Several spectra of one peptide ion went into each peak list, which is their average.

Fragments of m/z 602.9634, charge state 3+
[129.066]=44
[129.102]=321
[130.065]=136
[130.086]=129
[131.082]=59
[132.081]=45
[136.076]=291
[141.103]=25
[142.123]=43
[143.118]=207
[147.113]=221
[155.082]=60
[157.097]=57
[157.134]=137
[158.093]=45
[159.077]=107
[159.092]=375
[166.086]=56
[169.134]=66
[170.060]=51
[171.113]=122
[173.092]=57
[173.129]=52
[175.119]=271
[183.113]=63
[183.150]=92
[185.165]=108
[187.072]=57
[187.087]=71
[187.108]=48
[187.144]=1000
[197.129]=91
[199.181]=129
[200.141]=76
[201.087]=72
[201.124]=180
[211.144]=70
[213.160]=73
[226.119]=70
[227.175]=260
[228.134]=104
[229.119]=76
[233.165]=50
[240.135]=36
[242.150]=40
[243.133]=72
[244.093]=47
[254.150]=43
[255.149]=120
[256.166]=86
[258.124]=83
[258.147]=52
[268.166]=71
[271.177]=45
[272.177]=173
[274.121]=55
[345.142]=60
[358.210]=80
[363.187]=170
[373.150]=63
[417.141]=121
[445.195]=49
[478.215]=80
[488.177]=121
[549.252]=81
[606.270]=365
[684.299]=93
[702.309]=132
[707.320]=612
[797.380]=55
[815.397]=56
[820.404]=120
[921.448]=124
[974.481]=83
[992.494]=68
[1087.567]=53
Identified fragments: 147.113 [y1], 363.187 [y3], 478.215 [y4], 549.252 [y5], 606.270 [y6], 707.320 [y7], 820.404 [y8], 921.448 [y9], 992.494 [y10], 445.195 [b4], 702.309 [b6], 815.397 [b7], 129.102 [y1-H2O], 130.086 [y1-NH3], 258.147 [y2-H2O], 173.092 [y3-H2O 2+], 974.481 [y10-H2O], 1087.567 [y11-H2O], 197.129 [b2-H2O], 684.299 [b6-H2O], 797.380 [b7-H2O], 187.144 [a2], 129.066 [internal-GA], 131.082 [internal-TG-CO], 159.077 [internal-TG], 187.072 [internal-AD], 201.124 [internal-LD-CO], 229.119 [internal-LD], 244.093 [internal-GAD], 256.166 [internal-ALA], 258.124 [internal-WA], 345.142 [internal-TGAD], 373.150 [internal-DWA], 417.141 [internal-DDW], 488.177 [internal-DDWA], 159.092 [imm W]
Rank 1: TLDDWALATITGADSEK
Match confidence: 0.99
Not ruled out: none in contention
Monoisotopic mass: 1805.8683 Da
Matched intensity: 60%
Bond coverage: 11 of 16
From protein: tRNA-modifying protein YgfZ (ygfZ, P0ADE8)
Protein positions: 23-39

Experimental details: The analysed material came from Escherichia coli. Fragmentation mode: HCD.